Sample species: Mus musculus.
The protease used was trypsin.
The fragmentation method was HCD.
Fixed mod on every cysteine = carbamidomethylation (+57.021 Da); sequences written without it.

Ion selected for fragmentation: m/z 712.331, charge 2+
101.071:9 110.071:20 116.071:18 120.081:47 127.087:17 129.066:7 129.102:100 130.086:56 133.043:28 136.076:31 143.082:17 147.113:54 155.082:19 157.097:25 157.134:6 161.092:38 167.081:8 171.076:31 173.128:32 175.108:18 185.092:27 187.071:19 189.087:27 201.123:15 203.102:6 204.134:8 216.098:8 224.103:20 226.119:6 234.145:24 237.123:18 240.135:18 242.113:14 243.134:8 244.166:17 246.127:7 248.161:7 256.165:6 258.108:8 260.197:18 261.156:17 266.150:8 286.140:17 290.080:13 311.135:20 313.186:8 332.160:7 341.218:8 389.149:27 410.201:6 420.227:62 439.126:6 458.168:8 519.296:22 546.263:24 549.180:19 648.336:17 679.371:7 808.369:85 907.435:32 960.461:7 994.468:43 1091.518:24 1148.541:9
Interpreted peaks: 147.11 is y1+, 260.20 is y2+, 420.23 is y3+, 519.30 is y4+, 648.34 is y5+, 808.37 is y6+, 907.44 is y7+, 994.47 is y8+, 1091.52 is y9+, 546.26 is y9++, 1148.54 is y10+, 189.09 is b2+, 129.10 is y1-H2O+, 130.09 is y1-NH3+, 171.08 is b2-H2O+, 258.11 is b3-H2O+, 161.09 is a2+, 127.09 is int. GP-CO, 155.08 is int. GP, 157.10 is int. PS-CO, 167.08 is int. PS-H2O, 185.09 is int. PS, 224.10 is int. SGP-H2O, 242.11 is int. SGP, 290.08 is int. CE, 389.15 is int. VCE, 549.18 is int. CEVC, 133.04 is imm. C(cam)
Peptide matches:
* TSSGPSVCEVCLK (confident, 99%)
Mods: only the fixed ones | Monoisotopic mass: 1422.6483 Da | Explained intensity: 64% | Backbone bonds with an ion: 11 of 12 | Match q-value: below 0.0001 | Precursor neutral mass: 1422.647 Da